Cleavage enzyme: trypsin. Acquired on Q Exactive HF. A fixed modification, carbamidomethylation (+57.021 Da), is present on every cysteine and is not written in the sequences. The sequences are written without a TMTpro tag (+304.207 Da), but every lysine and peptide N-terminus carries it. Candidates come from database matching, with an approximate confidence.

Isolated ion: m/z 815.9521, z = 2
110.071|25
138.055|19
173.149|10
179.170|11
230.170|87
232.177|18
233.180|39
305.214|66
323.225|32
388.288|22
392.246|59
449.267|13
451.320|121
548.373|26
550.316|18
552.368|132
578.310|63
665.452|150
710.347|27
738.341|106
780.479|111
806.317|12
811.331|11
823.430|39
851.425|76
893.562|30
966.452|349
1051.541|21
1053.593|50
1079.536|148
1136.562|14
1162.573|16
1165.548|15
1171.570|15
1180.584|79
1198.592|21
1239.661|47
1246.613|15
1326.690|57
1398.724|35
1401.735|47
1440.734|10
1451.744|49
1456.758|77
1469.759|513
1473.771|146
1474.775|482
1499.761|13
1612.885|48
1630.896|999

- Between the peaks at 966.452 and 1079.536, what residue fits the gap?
  For a gap of 113.084, the match is leucine or isoleucine (L/I), with residue mass 113.084.

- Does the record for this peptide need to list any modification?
  None.

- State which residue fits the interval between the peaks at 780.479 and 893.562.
  The distance between the peaks is 113.083, which fits the residue mass of leucine or isoleucine (L/I), 113.084.

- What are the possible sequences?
  1. SGECIDITK [confident]

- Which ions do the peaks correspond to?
  whole tag (305.214), b1 (392.246), b2 (449.267), y1 (451.320), a3 (550.316), y2 (552.368), b3 (578.310), y3 (665.452), a4 (710.347), b4 (738.341), y4 (780.479), a5 (823.430), b5 (851.425), y5 (893.562), b6 (966.452), a7 (1051.541), y6 (1053.593), b7 (1079.536), b8-H2O (1162.573), b8 (1180.584), y8 (1239.661), p (1630.896)

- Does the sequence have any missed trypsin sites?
  No missed cleavages.

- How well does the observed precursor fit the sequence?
  Compared with the calculated m/z (815.9519), the error amounts to +0.2 ppm.

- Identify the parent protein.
  Very low-density lipoprotein receptor (Vldlr, P98166), residues 328 to 336.

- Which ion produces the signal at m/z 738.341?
  mz=738.341; ion=b4; description=the first 4 residues (SGEC), charge 1+